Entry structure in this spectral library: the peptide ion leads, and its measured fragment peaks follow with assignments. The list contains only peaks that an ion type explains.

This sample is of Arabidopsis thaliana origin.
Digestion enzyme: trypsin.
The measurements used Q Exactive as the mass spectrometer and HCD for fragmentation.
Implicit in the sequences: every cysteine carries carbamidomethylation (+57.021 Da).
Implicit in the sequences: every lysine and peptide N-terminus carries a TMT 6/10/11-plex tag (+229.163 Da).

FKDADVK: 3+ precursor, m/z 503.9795
> 120.0813 10 (F immonium)
> 230.1708 100 (tag ion)
> 349.2478 5 (a1)
> 376.2769 48 (y1)
> 377.2393 6 (b1)
> 425.2663 52 (b3²⁺)
> 475.3461 47 (y2)
> 518.2985 56 (b5²⁺)
> 567.3526 9 (y6²⁺)
> 590.3754 7 (y3)
> 661.4109 28 (y4)
> 776.4382 9 (y5)
> 849.5330 6 (b3)
> 1035.5883 12 (b5)
Reliability: 0.90